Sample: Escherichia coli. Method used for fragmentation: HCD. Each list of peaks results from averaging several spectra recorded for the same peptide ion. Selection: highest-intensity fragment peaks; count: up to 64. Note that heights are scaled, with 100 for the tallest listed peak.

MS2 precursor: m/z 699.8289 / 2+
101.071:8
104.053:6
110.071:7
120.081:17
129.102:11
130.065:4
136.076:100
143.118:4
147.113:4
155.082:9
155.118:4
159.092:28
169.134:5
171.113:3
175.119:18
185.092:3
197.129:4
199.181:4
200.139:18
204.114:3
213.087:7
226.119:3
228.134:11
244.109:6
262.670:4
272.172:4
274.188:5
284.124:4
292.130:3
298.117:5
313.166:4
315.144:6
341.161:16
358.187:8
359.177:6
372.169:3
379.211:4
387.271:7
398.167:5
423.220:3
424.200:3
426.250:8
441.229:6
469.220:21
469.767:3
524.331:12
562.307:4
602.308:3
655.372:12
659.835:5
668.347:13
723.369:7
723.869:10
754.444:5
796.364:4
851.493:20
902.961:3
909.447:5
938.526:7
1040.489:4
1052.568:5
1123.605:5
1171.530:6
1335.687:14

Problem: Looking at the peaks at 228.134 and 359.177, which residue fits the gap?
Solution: The step is 131.043; methionine (M) has residue mass 131.040 and matches it.

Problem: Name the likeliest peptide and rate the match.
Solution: NIMMLNTSDFGR (almost certain, 99%)

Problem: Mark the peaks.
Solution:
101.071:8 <?>
104.053:6 <imm. M>
110.071:7 <?>
120.081:17 <imm. F>
129.102:11 <?>
130.065:4 <?>
136.076:100 <?>
143.118:4 <?>
147.113:4 <?>
155.082:9 <?>
155.118:4 <?>
159.092:28 <?>
169.134:5 <?>
171.113:3 <?>
175.119:18 <y1>
185.092:3 <?>
197.129:4 <?>
199.181:4 <?>
200.139:18 <a2>
204.114:3 <?>
213.087:7 <?>
226.119:3 <?>
228.134:11 <b2>
244.109:6 <?>
262.670:4 <?>
272.172:4 <?>
274.188:5 <?>
284.124:4 <?>
292.130:3 <?>
298.117:5 <?>
313.166:4 <?>
315.144:6 <?>
341.161:16 <?>
358.187:8 <?>
359.177:6 <b3>
372.169:3 <?>
379.211:4 <y3>
387.271:7 <?>
398.167:5 <?>
423.220:3 <?>
424.200:3 <?>
426.250:8 <?>
441.229:6 <?>
469.220:21 <?>
469.767:3 <?>
524.331:12 <?>
562.307:4 <?>
602.308:3 <?>
655.372:12 <?>
659.835:5 <?>
668.347:13 <?>
723.369:7 <?>
723.869:10 <?>
754.444:5 <?>
796.364:4 <y7>
851.493:20 <?>
902.961:3 <?>
909.447:5 <y8>
938.526:7 <?>
1040.489:4 <y9>
1052.568:5 <?>
1123.605:5 <?>
1171.530:6 <y10>
1335.687:14 <?>

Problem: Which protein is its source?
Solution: Uncharacterized protein YfdI (yfdI, P76507), residues 23 to 34.

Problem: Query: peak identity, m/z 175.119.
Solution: m/z 175.119 is labelled y1, which refers to the last residue (R), charge 1+.

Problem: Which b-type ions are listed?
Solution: b2 and b3.

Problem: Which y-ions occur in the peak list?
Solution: y1, y3, y7, y8, y9 and y10.